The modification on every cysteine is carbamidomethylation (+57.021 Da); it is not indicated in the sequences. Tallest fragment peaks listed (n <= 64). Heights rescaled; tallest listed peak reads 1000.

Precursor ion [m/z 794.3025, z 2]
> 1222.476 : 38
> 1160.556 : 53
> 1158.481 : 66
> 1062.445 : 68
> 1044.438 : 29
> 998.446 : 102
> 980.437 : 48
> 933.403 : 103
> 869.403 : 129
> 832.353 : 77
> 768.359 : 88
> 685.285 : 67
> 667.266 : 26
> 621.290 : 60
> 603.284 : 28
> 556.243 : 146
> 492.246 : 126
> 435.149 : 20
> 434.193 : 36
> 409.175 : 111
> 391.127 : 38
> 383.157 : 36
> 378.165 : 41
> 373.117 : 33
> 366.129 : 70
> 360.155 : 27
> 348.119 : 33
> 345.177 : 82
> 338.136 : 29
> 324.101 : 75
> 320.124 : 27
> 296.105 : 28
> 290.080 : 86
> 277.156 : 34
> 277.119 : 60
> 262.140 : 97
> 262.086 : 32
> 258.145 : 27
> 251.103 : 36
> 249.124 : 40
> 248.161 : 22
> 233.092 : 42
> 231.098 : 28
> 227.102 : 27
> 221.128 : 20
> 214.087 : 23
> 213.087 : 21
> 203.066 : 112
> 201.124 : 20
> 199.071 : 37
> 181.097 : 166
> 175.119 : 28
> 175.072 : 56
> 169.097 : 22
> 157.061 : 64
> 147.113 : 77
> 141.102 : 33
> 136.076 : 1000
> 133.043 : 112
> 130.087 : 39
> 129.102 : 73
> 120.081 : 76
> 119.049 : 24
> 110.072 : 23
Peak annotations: y1 = 147.113, y2 = 262.140, y3 = 409.175, y4 = 556.243, y5 = 685.285, y6 = 832.353, y7 = 933.403, y8 = 1062.445, y9 = 1222.476, b2 = 203.066, b3 = 366.129, y1-H2O = 129.102, y1-NH3 = 130.087, y3-CH4SO = 345.177, y4-CH4SO = 492.246, y5-CH4SO = 621.290, y6-CH4SO = 768.359, y7-CH4SO = 869.403, y8-CH4SO = 998.446, y8-H2O = 1044.438, y9-CH4SO = 1158.481, b3-H2O = 348.119, a2 = 175.072, a3 = 338.136, ET-H2O internal = 213.087, TF-CO internal = 221.128, ET internal = 231.098, TF internal = 249.124, CE-CO internal = 262.086, FE internal = 277.119, CE internal = 290.080, YC-CO internal = 296.105, YC internal = 324.101, ETF-H2O internal = 360.155, CET-H2O internal = 373.117, ETF internal = 378.165, CET internal = 391.127, immonium F = 120.081, immonium C(cam) = 133.043, immonium Y = 136.076
First choice: SDYCETFEFM[+15.9949]DK (99%)
Theoretical neutral mass: 1586.5905 Da; Mass error: -0.0 ppm; Matched intensity: 80%; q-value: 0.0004; Precursor neutral mass: 1586.590 Da; Order taken from the database: S1-D2

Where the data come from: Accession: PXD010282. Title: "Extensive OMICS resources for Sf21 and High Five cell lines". The study covers Spodoptera frugiperda and Trichoplusia ni. Sample details: strain: Sf21; material: cells; extract: tryptic peptides, high pH reversed-phase prefractionated; method: MaxQuant Andromeda peak list, HCD FTMS. Enzyme used for proteolysis: trypsin. Fragment peaks have been charge-reduced to 1+ wherever their charge could be determined.